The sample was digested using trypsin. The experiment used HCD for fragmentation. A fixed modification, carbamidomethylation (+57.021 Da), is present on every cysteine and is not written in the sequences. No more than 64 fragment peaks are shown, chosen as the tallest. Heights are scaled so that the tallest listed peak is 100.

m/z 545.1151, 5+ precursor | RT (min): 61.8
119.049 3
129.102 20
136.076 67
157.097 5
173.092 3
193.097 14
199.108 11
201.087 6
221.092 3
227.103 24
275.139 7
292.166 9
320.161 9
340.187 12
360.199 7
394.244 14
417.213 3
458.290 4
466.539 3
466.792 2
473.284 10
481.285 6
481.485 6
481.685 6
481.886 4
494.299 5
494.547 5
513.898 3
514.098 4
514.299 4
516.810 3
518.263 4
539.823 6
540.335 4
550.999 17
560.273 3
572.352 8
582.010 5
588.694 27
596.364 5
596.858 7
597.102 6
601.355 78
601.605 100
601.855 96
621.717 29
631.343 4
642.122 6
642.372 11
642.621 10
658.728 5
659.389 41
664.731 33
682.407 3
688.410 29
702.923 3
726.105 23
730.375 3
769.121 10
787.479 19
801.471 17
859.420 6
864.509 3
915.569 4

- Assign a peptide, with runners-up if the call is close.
  VGYPELAEVLGRFVIYKKSVLNAR
Conf.: very strong, 99%

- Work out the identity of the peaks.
  360.20 = y3 +NAR, 473.28 = y4 +L, 572.35 = y5 +V, 659.39 = y6 +S, 787.48 = y7 +K, 394.24 = y7 2+, 915.57 = y8 +K, 458.29 = y8 2+, 539.82 = y9 2+ +Y, 596.36 = y10 2+ +I, 551.00 = y14 3+, 588.69 = y15 3+ +L, 621.72 = y16 3+ +V, 664.73 = y17 3+ +E, 688.41 = y18 3+ +A, 726.11 = y19 3+ +L, 769.12 = y20 3+ +E, 801.47 = y21 3+ +P, 481.29 = y21 5+, 513.90 = y22 5+ +Y, 157.10 = b2 +VG, 320.16 = b3 +Y, 417.21 = b4 +P, 730.38 = b7 +ELA, 859.42 = b8 +E, 129.10 = a2, 292.17 = a3, 173.09 = int AE-CO, 193.10 = int GY-CO, 199.11 = int PE-CO, 201.09 = int AE, 221.09 = int GY, 227.10 = int PE, 340.19 = int PEL, 136.08 = imm(Y), 481.49 = y21 5+ iso1, 481.69 = y21 5+ iso2, 481.89 = y21 5+ iso3, 514.10 = y22 5+ iso1, 514.30 = y22 5+ iso2